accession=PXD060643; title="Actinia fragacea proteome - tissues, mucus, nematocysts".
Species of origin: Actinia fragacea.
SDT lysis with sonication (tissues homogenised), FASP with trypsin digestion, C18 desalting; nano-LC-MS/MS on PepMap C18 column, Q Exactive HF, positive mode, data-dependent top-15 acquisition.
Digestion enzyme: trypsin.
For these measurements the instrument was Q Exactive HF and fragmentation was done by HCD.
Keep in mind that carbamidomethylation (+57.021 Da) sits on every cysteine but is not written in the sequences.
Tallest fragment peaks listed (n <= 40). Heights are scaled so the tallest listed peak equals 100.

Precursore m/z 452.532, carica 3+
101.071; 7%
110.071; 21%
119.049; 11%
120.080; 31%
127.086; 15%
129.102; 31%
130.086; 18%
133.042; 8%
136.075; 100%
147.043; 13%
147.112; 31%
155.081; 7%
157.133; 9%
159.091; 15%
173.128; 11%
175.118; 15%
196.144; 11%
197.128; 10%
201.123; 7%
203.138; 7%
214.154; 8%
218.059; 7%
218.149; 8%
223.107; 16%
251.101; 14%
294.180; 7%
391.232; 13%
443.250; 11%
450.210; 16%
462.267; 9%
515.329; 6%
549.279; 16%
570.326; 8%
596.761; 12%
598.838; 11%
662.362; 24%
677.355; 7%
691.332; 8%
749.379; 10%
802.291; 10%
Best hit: YGCFHNDAPFK [0.99]
Formula: C62H82N16O17S; Calculated monoisotopic mass: 1354.5765 Da; Matched intensity: 49%; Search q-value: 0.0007; Protein: Pancreatic lipase-related protein 2-like isoform X1 (LOC116291758, A0A6P8HG68); Location: 40-50; Observed mass: 1354.574 Da; Order taken from the database: G2-H5, N6-D7
Assigned peaks:
- y1, 147.112
- y2, 294.180
- y3, 391.232
- y4, 462.267
- y6, 691.332
- y10^2+, 596.761
- y1-H2O, 129.102
- y1-NH3, 130.086
- internal GC, 218.059
- imm(H), 110.071
- imm(F), 120.080
- imm(C(cam)), 133.042
- imm(Y), 136.075